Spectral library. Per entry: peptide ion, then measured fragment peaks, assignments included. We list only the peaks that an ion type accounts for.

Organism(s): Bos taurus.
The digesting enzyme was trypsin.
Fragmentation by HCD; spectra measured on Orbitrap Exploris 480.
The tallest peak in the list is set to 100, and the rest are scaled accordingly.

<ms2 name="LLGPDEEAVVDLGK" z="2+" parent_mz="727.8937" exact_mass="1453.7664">
<mass>129.102 130.086 147.113 187.108 199.180 204.134 227.175 317.218 432.246 531.314 586.298 614.807 630.382 701.420 830.461 959.504 1074.532 1171.589 1228.606</mass>
<int>72 48 100 54 69 29 23 25 27 32 27 11 23 34 30 26 37 11 49</int>
<label>"y1-H2O+" "y1-NH3+" "y1+" "y2-NH3+" "a2+" "y2+" "b2+" "y3+" "y4+" "y5+" "y11++" "y12++" "y6+" "y7+" "y8+" "y9+" "y10+" "y11+" "y12+"</label>
</ms2>
Reliability: 0.99

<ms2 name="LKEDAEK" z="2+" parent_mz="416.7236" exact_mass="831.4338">
<mass>129.102 130.086 147.113 225.159 242.186 258.145 270.145 276.155 298.102 316.114 347.192 351.669 360.181 371.229 373.172 407.716 444.209 445.156 462.220 573.252 591.262 701.349 719.356</mass>
<int>100 14 22 2 4 6 2 5 2 4 9 9 9 2 2 2 2 2 7 13 37 2 23</int>
<label>"y1-H2O+" "y1-NH3+" "y1+" "b2-NH3+" "b2+" "y2-H2O+" "b5-H2O++" "y2+" "internal-EDA-H2O" "internal-EDA" "y3+" "y6-NH3++" "y6++" "b3+" "internal-KED" "precursor-H2O++" "y4-H2O+" "internal-EDAE" "y4+" "y5-H2O+" "y5+" "y6-H2O+" "y6+"</label>
</ms2>
Reliability: 0.90

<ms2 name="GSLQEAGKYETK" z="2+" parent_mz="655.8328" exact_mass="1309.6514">
<mass>117.066 129.102 130.086 136.075 145.061 147.113 173.128 186.123 201.123 230.114 230.150 240.099 240.134 242.150 248.160 257.160 258.108 258.145 293.112 329.145 329.182 359.192 368.192 371.193 377.203 386.202 420.226 478.230 497.235 515.244 518.258 518.752 522.255 527.264 540.266 583.806 586.285 618.808 627.323 646.827 668.364 707.373 725.383 778.410 796.419 907.452 916.452 925.462 934.462 1035.510 1036.495 1046.486 1053.520 1063.505 1164.551 1166.604</mass>
<int>7 41 19 9 9 31 12 13 6 5 11 4 53 35 51 8 13 13 3 6 4 13 8 5 10 12 4 6 7 7 31 43 4 13 32 17 4 3 7 11 10 5 54 8 81 28 4 100 9 13 50 3 33 16 5 6</int>
<label>"a2+" "y1-H2O+" "y1-NH3+" "imm Y" "b2+" "y1+" "internal-SL-CO" "internal-GK" "internal-SL" "internal-QE-CO" "a3+" "internal-QE-H2O" "b3-H2O+" "internal-LQ" "y2+" "internal-AGK" "internal-QE" "b3+" "internal-YE" "internal-QEA" "internal-SLQ" "y3-H2O+" "b4-H2O+" "internal-LQE" "y3+" "b4+" "internal-AGKY" "internal-GKYE" "b5-H2O+" "b5+" "y9-H2O++" "y9-NH3++" "y4-H2O+" "y9++" "y4+" "y10++" "b6+" "y11-NH3++" "y11++" "precursor-H2O++" "y5+" "y6-H2O+" "y6+" "y7-H2O+" "y7+" "y8-H2O+" "b9-H2O+" "y8+" "b9+" "y9-H2O+" "y9-NH3+" "b10-NH3+" "y9+" "b10+" "b11+" "y10+"</label>
</ms2>
Reliability: 0.99

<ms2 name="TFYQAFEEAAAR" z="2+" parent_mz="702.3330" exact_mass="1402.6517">
<mass>120.081 136.076 158.092 175.119 221.128 249.123 388.231 517.271 646.315 793.384 864.421 975.450 992.480 1155.543</mass>
<int>79 100 23 33 94 49 11 15 30 47 89 20 46 50</int>
<label>"imm F" "imm Y" "y1-NH3+" "y1+" "a2+" "b2+" "y4+" "y5+" "y6+" "y7+" "y8+" "y9-NH3+" "y9+" "y10+"</label>
</ms2>
Reliability: 0.99

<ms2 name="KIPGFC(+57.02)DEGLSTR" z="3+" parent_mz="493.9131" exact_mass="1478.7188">
<mass>120.081 133.043 158.092 175.119 224.175 242.186 259.140 276.167 302.150 346.172 363.198 396.260 462.180 476.283 515.334 526.303 533.304 543.330 577.207 610.770 619.776 644.336 662.347 706.250 759.363 777.373 818.384 937.404 1004.452 1084.470 1141.493</mass>
<int>71 32 9 42 7 20 8 13 30 7 69 13 14 22 9 6 100 7 49 6 25 21 38 9 6 43 7 20 5 7 22</int>
<label>"imm F" "imm C(cam)" "y1-NH3+" "y1+" "b2-H2O+" "b2+" "y2-NH3+" "y2+" "internal-PGF" "y3-NH3+" "y3+" "b4+" "internal-PGFC(+57.02)" "y4+" "a5+" "b5-NH3+" "y5+" "b5+" "internal-PGFC(+57.02)D" "y11-H2O++" "y11++" "y6-H2O+" "y6+" "internal-PGFC(+57.02)DE" "y7-H2O+" "y7+" "b7+" "y8+" "b9+" "y9+" "y10+"</label>
</ms2>
Reliability: 0.99